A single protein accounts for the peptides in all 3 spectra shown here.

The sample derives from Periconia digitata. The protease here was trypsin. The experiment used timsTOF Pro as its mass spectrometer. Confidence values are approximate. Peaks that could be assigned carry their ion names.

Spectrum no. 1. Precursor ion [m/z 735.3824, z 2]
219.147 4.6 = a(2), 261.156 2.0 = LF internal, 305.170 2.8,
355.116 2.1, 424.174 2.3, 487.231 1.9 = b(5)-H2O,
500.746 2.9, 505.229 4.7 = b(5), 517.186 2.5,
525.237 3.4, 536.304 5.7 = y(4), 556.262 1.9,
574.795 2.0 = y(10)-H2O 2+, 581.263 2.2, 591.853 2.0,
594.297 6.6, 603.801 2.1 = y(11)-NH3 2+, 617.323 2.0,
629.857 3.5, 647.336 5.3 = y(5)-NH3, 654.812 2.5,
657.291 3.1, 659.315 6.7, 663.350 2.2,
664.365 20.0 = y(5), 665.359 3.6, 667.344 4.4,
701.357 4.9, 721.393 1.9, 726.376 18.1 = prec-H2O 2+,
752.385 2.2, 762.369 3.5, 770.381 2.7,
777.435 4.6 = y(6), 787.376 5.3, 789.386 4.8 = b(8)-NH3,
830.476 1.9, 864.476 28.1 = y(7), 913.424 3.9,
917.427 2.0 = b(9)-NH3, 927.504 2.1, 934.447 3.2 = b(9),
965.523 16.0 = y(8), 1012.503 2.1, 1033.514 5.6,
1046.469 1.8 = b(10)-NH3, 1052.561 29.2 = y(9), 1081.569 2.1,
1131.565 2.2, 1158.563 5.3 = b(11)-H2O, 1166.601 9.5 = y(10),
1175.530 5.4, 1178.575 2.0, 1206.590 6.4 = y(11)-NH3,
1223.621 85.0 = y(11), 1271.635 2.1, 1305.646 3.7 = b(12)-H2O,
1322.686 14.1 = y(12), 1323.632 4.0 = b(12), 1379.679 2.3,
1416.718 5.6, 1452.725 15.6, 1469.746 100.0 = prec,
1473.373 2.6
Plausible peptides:
  FVGNSTSIQELFK (99%)

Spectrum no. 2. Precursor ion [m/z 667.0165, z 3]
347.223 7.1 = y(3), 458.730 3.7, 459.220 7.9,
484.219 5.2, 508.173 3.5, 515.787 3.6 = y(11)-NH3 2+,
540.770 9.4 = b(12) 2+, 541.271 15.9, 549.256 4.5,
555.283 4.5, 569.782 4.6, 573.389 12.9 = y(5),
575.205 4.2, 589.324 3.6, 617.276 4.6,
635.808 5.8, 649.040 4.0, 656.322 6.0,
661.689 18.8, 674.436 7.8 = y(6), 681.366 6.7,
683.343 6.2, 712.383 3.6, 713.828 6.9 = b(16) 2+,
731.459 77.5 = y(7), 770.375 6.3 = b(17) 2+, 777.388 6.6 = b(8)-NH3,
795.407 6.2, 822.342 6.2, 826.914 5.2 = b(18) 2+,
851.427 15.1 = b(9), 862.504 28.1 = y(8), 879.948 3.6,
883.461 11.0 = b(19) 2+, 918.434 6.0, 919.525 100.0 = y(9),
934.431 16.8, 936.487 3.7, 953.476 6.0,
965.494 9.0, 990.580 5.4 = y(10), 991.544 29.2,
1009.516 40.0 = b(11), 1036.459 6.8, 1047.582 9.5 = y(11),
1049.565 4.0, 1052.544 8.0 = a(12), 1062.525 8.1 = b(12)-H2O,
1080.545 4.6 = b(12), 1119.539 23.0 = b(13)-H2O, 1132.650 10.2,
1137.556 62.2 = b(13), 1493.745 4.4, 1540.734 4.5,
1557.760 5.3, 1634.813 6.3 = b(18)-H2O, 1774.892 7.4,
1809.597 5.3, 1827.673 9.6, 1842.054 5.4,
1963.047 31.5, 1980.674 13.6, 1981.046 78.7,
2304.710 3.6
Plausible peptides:
  QITHSLGGGTGAGMGTLLISK (99%)

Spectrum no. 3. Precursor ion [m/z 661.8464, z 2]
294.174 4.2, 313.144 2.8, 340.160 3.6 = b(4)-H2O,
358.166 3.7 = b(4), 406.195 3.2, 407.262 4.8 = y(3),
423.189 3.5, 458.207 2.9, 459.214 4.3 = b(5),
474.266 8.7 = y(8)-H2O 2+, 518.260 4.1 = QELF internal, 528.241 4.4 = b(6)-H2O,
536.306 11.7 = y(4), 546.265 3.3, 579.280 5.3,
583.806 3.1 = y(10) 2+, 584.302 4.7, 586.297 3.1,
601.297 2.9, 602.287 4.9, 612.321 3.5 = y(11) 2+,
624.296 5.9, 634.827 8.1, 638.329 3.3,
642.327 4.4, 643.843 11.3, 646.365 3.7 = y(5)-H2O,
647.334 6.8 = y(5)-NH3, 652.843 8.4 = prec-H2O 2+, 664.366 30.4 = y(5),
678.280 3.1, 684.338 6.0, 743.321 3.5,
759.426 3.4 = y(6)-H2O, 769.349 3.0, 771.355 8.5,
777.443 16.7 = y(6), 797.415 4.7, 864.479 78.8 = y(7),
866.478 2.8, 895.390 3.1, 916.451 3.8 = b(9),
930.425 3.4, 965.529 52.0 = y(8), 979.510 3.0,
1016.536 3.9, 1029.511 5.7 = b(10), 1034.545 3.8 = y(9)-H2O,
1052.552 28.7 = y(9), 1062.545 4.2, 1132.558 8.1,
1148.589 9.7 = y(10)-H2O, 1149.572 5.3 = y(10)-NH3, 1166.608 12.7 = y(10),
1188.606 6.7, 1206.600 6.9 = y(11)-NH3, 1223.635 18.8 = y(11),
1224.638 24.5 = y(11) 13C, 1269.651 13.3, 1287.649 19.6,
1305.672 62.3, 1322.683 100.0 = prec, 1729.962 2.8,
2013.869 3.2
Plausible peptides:
  VGNSTSIQELFK (99%)

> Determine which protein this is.
Tubulin beta chain (PDIGIT_LOCUS981, A0A9W4XDQ7).

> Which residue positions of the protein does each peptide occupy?
QITHSLGGGTGAGMGTLLISK (194-214), FVGNSTSIQELFK (427-439), VGNSTSIQELFK (428-439).

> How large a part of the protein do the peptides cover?
Together they cover 34 out of 507 residues (7%).